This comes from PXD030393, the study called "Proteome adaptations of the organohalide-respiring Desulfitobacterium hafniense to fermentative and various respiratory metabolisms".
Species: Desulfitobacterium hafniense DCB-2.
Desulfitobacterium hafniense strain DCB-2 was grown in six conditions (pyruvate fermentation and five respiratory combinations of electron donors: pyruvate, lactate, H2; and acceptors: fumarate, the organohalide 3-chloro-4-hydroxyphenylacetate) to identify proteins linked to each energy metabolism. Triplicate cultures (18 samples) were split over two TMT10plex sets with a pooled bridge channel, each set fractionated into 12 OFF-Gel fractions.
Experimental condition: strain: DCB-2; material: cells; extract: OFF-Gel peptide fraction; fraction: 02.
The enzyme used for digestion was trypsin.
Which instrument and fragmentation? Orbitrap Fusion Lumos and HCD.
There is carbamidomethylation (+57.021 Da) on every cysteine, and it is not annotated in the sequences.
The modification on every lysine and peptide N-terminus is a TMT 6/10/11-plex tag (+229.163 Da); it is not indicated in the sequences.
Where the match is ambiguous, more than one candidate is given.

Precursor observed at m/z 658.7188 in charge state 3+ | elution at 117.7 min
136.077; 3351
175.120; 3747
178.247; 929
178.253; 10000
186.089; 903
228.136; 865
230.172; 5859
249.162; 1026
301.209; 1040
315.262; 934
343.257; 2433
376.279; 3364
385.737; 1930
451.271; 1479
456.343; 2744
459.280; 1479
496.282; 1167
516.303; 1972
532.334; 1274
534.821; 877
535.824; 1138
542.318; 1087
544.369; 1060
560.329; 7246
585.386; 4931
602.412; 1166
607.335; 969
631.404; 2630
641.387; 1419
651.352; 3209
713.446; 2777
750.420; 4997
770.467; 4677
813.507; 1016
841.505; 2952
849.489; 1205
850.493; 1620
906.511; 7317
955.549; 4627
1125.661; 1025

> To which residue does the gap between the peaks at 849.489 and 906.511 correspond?
The gap comes to 57.022. The residue that fits is glycine (G), residue mass 57.021.

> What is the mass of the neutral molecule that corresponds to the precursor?
A neutral mass of 1973.135 Da follows from (m/z − 1.00728) × 3.

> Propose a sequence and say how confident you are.
1. LLEQGANLGVVAEYLR: very high

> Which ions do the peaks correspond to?
y8	906.511
tag ion	230.172
y6	750.420
b3	585.386
b5	770.467
b7	955.549
y1	175.120
imm Y	136.077
y5	651.352
b6	841.505
b4	713.446
b2	456.343
b1	343.257
y3	451.271
y7	849.489
b9	1125.661
a6	813.507
a1	315.262
internal QG	186.089
internal NL	228.136

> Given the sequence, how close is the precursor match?
We calculate m/z 658.7122, so the error is +10.0 ppm.

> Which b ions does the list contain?
b1, b2, b3, b4, b5, b6, b7 and b9.